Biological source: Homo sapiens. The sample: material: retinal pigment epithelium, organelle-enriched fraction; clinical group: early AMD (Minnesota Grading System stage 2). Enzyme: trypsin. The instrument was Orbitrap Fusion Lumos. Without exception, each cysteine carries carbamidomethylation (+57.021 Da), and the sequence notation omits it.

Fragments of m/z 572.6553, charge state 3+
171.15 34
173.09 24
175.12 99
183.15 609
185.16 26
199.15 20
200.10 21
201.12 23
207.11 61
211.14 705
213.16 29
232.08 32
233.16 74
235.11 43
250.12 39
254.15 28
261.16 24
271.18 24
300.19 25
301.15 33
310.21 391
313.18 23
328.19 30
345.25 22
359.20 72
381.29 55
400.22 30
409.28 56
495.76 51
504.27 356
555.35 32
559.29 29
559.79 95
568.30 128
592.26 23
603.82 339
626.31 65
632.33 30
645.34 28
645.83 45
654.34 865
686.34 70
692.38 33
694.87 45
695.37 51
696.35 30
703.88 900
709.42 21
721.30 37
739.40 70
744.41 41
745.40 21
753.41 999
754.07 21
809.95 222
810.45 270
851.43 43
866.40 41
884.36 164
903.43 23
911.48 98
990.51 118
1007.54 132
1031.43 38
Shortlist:
1) PLVVTAQPGSGPPRPSR [99%]
PTMs: none; Molecular formula: C75H126N24O22; Precursor error: -2.2 ppm; Explained intensity: 82%; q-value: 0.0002; Organism: Homo sapiens; Measured neutral mass: 1714.944 Da; Residues whose order the peaks leave open: P8-R14, P15-S16
Peaks accounted for: 171.15 -> VV-28 internal; 173.09 -> TA internal; 175.12 -> y1; 183.15 -> a2; 185.16 -> LV-28 internal; 199.15 -> VV internal; 200.10 -> AQ internal; 201.12 -> VT internal; 211.14 -> b2; 213.16 -> LV internal; 300.19 -> VVT internal; 301.15 -> TAQ internal; 310.21 -> b3; 359.20 -> y3; 381.29 -> a4; 400.22 -> VTAQ internal; 409.28 -> b4; 495.76 -> y10-17^2; 504.27 -> y10^2; 559.29 -> y11-18^2; 559.79 -> y11-17^2; 568.30 -> y11^2; 603.82 -> y12^2; 645.34 -> y13-18^2; 645.83 -> y13-17^2; 654.34 -> y13^2; 692.38 -> y6-17; 694.87 -> y14-18^2; 695.37 -> y14-17^2; 703.88 -> y14^2; 709.42 -> b7; 744.41 -> y15-18^2; 753.41 -> y15^2; 809.95 -> y16^2; 810.45 -> y16^2 13C